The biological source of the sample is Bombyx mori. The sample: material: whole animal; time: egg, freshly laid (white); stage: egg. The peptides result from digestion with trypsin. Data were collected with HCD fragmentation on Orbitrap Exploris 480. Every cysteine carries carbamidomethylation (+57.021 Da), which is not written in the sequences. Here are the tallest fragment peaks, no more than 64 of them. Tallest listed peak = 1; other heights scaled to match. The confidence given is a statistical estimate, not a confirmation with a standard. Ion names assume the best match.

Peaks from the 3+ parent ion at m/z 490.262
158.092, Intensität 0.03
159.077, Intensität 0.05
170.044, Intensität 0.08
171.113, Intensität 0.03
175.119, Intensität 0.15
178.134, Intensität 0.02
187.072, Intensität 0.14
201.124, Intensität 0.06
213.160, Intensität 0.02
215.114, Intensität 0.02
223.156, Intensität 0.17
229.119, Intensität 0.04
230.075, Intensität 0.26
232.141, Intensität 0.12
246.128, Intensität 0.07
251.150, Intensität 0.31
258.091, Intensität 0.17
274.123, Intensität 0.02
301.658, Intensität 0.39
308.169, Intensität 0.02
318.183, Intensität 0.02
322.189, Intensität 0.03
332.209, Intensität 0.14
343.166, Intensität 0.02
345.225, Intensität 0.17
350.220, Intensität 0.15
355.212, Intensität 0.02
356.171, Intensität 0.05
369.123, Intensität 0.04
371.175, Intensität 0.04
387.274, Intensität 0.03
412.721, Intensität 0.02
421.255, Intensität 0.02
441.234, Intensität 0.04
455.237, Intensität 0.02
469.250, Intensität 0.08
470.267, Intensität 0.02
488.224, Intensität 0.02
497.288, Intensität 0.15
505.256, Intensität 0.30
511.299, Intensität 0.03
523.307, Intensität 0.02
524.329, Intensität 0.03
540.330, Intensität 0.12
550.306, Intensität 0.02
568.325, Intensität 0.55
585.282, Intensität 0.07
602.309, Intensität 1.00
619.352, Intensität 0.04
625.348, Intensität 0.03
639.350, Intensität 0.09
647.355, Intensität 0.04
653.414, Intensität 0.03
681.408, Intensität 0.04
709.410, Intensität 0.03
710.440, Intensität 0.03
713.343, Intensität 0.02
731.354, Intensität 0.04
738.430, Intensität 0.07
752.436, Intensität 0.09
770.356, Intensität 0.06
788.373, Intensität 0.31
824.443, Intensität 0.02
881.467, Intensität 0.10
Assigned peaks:
- y1, 175.12
- y2, 232.14
- y3, 345.23
- y4, 505.26
- y5, 602.31
- y5++, 301.66
- y6, 731.35
- y7, 788.37
- b2, 251.15
- b3, 350.22
- b4, 497.29
- b5, 568.33
- b6, 681.41
- b7, 738.43
- y1-NH3, 158.09
- y2-NH3, 215.11
- y4-NH3, 488.22
- y5-NH3, 585.28
- y6-H2O, 713.34
- y7-H2O, 770.36
- b3-H2O, 332.21
- a2, 223.16
- a5, 540.33
- a6, 653.41
- a7, 710.44
- internal-GE-CO, 159.08
- internal-IG, 171.11
- internal-GE, 187.07
- internal-LV, 213.16
- internal-CI-CO, 246.13
- internal-PC, 258.09
- internal-CI, 274.12
- internal-VFA, 318.18
- internal-PCI, 371.18
Peptide: HLVFAIGEPCIGR [near certain, 99%]
Modified residues: only the fixed ones
Chemical formula: C66H105N19O17S
Calculated monoisotopic mass: 1467.7657 Da
Intensity explained: 78%
Cleavages seen: 11 of 12
Residues the ladder does not order: H1-L2